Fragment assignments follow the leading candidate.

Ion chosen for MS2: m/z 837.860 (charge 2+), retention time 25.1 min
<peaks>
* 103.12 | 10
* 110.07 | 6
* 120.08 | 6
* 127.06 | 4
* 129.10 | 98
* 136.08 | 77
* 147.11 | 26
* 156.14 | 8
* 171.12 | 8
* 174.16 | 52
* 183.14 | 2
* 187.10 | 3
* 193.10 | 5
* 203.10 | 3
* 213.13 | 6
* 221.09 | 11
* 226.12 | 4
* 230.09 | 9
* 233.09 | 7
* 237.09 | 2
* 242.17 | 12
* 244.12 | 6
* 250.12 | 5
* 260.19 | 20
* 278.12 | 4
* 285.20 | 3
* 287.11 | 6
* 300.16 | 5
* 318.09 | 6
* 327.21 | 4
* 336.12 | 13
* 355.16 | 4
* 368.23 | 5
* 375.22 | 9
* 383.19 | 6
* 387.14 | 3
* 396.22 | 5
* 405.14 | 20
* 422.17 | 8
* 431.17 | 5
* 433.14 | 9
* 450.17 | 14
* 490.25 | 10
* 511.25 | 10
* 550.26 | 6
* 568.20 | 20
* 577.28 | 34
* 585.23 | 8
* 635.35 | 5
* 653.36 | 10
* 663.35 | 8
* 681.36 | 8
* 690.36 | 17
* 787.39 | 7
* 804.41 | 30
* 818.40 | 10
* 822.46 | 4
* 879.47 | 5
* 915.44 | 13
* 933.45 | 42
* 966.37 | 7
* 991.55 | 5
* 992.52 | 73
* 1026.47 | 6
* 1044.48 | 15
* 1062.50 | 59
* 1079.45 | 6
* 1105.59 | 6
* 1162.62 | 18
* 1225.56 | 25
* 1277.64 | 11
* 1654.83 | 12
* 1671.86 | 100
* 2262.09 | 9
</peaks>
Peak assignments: y1-H2O 129.10 | immonium Y 136.08 | a2 193.10 | b2 221.09 | y2 260.19 | int. SDD 318.09 | b3 336.12 | y3 375.22 | b4-NH3 433.14 | y4 490.25 | y5 577.28 | y7-NH3 787.39 | y7 804.41 | y8-H2O 915.44 | y8 933.45 | y9-H2O 1044.48 | y9 1062.50 | y10 1225.56
Likeliest peptide: YGDNYEENLSDDIK
How sure: 99%
Modified residues: none
Formula: C71H103N17O30
Monoisotopic mass: 1673.7057 Da
Bond coverage: 10 of 13
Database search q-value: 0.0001
Residues the ladder does not order: Y1-G2, N8-L9, I13-K14

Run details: The digest was prepared with trypsin.